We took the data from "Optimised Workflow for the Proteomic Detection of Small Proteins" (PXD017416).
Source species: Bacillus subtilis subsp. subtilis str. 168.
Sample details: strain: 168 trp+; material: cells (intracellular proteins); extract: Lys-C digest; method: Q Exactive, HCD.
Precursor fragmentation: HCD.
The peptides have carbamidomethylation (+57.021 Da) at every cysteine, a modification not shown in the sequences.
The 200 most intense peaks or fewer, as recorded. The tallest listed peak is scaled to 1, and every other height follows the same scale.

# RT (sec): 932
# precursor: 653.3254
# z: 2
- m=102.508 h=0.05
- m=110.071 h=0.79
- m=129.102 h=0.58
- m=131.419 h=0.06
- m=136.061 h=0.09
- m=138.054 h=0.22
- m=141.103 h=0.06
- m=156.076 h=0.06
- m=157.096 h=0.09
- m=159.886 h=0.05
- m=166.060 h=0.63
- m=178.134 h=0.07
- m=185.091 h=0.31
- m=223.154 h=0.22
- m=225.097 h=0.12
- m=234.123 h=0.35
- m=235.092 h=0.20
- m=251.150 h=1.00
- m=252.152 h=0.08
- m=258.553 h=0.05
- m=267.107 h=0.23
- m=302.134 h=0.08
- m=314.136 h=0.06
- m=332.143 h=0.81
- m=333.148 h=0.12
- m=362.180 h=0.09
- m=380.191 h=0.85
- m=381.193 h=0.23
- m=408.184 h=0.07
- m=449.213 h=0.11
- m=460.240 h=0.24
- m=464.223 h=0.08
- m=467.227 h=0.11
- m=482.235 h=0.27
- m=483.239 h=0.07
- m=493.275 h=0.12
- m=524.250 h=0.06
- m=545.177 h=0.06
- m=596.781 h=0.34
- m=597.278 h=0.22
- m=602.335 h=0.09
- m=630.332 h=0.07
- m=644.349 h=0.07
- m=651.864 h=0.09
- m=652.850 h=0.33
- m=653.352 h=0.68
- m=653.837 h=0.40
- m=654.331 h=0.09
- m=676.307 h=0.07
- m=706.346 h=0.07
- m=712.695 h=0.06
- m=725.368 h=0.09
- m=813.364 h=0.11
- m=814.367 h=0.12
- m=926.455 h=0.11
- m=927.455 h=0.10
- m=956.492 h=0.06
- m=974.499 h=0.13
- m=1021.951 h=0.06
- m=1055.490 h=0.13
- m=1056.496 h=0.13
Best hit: IHELHSEKPSE (prob. 0.99)
Precursor mass error: +0.1 ppm
Explained intensity: 60%
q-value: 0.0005
Protein: Ribosome-binding factor A (rbfA, P32731)
Protein positions: 107-117
Observed mass: 1304.636 Da
Cleavage: one end was not made by the enzyme
Fragment matches: 251.150 -> b2 | 380.191 -> b3 | 332.143 -> y3 | 110.071 -> imm(H) | 596.781 -> y10²⁺ | 185.091 -> internal-PS | 482.235 -> internal-HSEK | 460.240 -> y4 | 381.193 -> b3 isotope | 267.107 -> internal-HE | 597.278 -> y10²⁺ isotope | 223.154 -> a2 | 235.092 -> y2 | 974.499 -> b8 | 1056.496 -> y9 isotope | 1055.490 -> y9 | 225.097 -> internal-HS | 333.148 -> y3 isotope | 493.275 -> b4 | 926.455 -> y8 | 813.364 -> y7 | 927.455 -> y8 isotope | 362.180 -> b3-H2O | 157.096 -> internal-PS-CO | 602.335 -> a5 | 252.152 -> b2 isotope | 630.332 -> b5 | 676.307 -> y6 | 483.239 -> internal-HSEK isotope | 956.492 -> b8-H2O | 314.136 -> y3-H2O